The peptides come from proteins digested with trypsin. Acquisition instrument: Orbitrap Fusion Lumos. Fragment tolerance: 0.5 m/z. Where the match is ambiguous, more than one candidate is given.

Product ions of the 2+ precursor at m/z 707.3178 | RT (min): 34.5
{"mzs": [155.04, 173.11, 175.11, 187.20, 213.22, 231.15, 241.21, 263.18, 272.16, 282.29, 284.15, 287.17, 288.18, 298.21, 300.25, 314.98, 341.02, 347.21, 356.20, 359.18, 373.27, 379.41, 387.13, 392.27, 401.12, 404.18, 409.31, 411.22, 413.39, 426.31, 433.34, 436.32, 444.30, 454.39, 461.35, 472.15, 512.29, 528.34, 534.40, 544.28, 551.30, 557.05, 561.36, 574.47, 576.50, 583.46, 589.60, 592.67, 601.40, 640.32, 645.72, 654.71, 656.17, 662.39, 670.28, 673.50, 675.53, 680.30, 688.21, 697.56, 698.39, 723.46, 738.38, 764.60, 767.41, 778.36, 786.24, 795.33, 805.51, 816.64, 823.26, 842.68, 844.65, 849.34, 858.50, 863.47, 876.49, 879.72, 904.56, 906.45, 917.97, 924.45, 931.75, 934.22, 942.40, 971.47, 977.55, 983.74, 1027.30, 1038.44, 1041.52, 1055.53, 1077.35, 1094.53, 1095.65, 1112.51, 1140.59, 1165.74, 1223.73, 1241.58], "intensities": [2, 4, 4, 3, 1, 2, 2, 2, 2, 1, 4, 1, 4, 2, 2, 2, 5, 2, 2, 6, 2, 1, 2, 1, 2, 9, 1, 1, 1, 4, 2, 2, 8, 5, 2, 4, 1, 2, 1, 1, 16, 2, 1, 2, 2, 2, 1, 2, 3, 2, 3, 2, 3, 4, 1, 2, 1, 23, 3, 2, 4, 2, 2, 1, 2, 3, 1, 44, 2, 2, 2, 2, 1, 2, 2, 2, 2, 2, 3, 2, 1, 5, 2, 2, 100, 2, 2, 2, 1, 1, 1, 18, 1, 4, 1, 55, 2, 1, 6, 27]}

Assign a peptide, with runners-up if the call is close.
1. ATEGLFDEFGGDR (99%)

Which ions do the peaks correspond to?
942.40 = y8, 1112.51 = y10, 795.33 = y7, 1241.58 = y11, 680.30 = y6, 1055.53 = y9, 551.30 = y5, 404.18 = y4, 444.30 = a5, 359.18 = b4, 924.45 = y8-H2O, 173.11 = b2, 284.15 = b3-H2O, 698.39 = precursor-H2O²⁺, 662.39 = y6-H2O, 472.15 = b5, 175.11 = y1, 1094.53 = y10-H2O, 778.36 = y7-NH3, 601.40 = b6-H2O, 863.47 = b8, 155.04 = b2-H2O, 347.21 = y3, 1095.65 = y10-H2O+i

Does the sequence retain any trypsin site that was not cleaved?
None were missed.

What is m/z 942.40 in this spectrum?
Peak at m/z 942.40, assigned y8: the last 8 residues (FDEFGGDR), charge 1+.

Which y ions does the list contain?
y1, y3, y4, y5, y6, y7, y8, y9, y10 and y11.